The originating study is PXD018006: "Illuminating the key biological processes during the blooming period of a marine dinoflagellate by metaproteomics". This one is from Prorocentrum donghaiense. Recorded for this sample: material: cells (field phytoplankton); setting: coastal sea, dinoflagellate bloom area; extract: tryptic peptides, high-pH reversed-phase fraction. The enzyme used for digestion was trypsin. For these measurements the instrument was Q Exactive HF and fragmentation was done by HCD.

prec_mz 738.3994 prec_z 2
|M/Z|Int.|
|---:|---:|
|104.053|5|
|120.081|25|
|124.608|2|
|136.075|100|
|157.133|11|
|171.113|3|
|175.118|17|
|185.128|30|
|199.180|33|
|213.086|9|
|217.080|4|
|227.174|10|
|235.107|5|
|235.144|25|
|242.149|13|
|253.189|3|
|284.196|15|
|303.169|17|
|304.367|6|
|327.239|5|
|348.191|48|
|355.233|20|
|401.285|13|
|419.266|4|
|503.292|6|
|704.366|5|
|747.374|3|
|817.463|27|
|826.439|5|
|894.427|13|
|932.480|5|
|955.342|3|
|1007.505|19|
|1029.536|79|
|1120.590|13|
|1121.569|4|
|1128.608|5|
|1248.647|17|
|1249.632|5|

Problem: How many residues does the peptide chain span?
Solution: Length: 13 residues.

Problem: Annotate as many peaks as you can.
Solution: 175.118: y1 +R; 401.285: y3 +LI; 817.463: y7; 932.480: y8 +D; 1029.536: y9 +P; 1128.608: y10 +V; 185.128: b2 +IA; 348.191: b3 +Y; 157.133: a2; 171.113: int(LG); 199.180: int(LI-CO); 213.086: int(PD); 227.174: int(LI); 235.107: int(AY); 104.053: Imm-M; 136.075: Imm-Y

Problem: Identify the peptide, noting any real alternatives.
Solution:
* IAYVPDLGMDLIR - secure, 99%

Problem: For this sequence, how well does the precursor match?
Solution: The theoretical m/z is 738.4000, which gives an error of -0.8 ppm.

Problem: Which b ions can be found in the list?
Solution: b2 and b3.

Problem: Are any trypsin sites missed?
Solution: None present.

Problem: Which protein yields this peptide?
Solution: 6-phosphogluconolactonase (PCOR1329_LOCUS42075, A0ABN9TT29, Prorocentrum cordatum), residues 231 to 243 (shared; other genes: 3).